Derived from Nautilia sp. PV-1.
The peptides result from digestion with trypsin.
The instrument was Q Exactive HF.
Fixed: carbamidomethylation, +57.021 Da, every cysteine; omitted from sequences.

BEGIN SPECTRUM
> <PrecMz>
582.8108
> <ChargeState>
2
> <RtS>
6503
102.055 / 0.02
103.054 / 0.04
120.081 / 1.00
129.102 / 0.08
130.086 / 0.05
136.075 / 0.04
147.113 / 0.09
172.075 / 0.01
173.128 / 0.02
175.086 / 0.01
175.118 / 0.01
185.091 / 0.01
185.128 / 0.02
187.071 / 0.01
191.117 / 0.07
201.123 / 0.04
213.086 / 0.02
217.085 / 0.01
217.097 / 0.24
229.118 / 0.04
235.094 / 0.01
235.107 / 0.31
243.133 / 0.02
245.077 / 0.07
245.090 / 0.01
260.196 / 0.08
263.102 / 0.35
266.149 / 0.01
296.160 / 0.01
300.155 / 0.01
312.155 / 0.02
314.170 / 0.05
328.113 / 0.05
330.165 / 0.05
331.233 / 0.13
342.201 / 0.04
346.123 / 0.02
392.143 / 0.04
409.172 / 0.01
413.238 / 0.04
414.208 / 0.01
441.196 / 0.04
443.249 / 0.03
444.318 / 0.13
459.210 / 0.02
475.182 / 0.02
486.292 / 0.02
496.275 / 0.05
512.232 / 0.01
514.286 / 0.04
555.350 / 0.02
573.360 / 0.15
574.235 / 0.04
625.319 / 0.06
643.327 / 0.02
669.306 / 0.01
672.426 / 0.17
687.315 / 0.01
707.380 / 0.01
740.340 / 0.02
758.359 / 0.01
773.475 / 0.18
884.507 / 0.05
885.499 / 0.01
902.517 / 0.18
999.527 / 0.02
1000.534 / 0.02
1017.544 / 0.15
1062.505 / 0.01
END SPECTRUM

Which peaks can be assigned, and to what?
147.113 is y1, 260.196 is y2, 331.233 is y3, 444.318 is y4, 573.360 is y5, 672.426 is y6, 773.475 is y7, 902.517 is y8, 1017.544 is y9, 263.102 is b2, 392.143 is b3, 129.102 is y1-H2O, 130.086 is y1-NH3, 555.350 is y5-H2O, 884.507 is y8-H2O, 885.499 is y8-NH3, 443.249 is y8-NH3²⁺, 999.527 is y9-H2O, 245.090 is b2-H2O, 475.182 is b4-H2O, 235.107 is a2, 173.128 is int TV-CO, 185.128 is int LA, 201.123 is int TV, 229.118 is int VE, 243.133 is int EL, 245.077 is int DE, 296.160 is int ELA-H2O, 312.155 is int ETV-H2O, 314.170 is int ELA, 328.113 is int DET-H2O, 330.165 is int ETV, 342.201 is int VEL, 346.123 is int DET, 413.238 is int VELA, 459.210 is int ETVE, 102.055 is imm E, 120.081 is imm F, 1000.534 is y9-H2O 13C

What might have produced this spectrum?
FDETVELALK, confident, 99%

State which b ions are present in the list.
b2 and b3.

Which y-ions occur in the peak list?
y1, y2, y3, y4, y5, y6, y7, y8 and y9.

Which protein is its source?
Large ribosomal subunit protein uL1 (rplA, B9L7J3, Nautilia profundicola), residues 38 to 47.